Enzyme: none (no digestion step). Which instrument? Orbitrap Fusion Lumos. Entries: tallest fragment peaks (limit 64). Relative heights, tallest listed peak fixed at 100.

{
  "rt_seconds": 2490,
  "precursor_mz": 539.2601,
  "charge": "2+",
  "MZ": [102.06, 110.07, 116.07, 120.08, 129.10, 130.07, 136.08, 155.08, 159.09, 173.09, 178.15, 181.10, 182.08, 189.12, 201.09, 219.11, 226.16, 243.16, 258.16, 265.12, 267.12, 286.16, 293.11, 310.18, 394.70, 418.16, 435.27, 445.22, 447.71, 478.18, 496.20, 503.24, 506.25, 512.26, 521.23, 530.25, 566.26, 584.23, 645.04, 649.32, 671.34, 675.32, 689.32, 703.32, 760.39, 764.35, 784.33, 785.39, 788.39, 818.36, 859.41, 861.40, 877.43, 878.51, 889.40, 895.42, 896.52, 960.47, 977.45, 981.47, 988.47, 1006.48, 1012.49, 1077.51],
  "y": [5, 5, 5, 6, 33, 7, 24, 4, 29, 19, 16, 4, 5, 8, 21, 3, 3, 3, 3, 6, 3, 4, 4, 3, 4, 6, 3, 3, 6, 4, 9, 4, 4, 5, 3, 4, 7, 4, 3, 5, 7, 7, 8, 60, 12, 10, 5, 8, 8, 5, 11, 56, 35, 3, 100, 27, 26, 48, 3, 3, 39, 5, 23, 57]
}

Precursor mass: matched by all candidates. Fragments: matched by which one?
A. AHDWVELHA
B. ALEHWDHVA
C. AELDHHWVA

Option C, AELDHHWVA.

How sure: near certain
Fragment annotation: 102.06 is imm. E; 110.07 is imm. H; 159.09 is imm. W; 173.09 is a2; 189.12 is y2; 201.09 is b2; 258.16 is int. WV-CO; 286.16 is int. WV; 503.24 is int. LDHH; 512.26 is y4; 530.25 is prec-H2O²⁺; 566.26 is b5; 649.32 is y5; 675.32 is a6; 703.32 is b6; 764.35 is y6; 861.40 is a7; 877.43 is y7; 889.40 is b7; 960.47 is a8; 988.47 is b8; 1006.48 is y8; 1077.51 is prec